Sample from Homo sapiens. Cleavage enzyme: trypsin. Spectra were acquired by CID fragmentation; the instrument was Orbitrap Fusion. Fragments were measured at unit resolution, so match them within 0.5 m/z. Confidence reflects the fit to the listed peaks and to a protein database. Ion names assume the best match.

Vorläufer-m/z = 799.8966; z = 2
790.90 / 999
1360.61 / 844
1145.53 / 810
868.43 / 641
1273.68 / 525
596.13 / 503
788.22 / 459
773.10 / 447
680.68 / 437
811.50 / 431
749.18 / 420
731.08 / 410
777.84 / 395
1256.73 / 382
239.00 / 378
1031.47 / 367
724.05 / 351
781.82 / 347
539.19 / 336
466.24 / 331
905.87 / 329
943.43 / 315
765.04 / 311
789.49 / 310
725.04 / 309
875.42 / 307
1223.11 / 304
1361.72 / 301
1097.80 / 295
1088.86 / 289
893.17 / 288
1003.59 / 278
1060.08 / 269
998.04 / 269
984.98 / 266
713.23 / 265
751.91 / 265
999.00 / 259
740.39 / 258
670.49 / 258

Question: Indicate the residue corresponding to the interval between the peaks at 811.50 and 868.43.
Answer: The interval measures 56.93 and matches glycine (G), residue mass 57.02.

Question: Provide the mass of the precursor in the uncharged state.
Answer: With 1.00728 as the proton mass, (m/z − 1.00728) × 2 = 1597.779 Da.

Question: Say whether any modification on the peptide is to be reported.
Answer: Yes. Modification entry: a TMT 6/10/11-plex tag on K13.

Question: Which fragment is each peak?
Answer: 539.19 = y2, 596.13 = y3, 811.50 = y5, 868.43 = y6, 1031.47 = y7, 1145.53 = y9, 1273.68 = y10, 1360.61 = y11, 680.68 = y11^2, 749.18 = y12^2, 239.00 = b2, 731.08 = b7, 788.22 = b8, 875.42 = b9, 1003.59 = b10, 1060.08 = b11, 740.39 = y12-H2O^2, 713.23 = b7-H2O, 790.90 = precursor-H2O^2, 1361.72 = y11 isotope

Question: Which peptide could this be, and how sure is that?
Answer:
* THSQGGYGSQGYK(tmt) - fairly confident

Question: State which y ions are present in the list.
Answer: y2, y3, y5, y6, y7, y9, y10, y11 and y12.

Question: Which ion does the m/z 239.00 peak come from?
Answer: m/z 239.00, ion b2, the first 2 residues (TH), charge 1+.

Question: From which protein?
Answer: Phenylalanine--tRNA ligase alpha subunit (FARSA, Q9Y285), residues 299 to 311.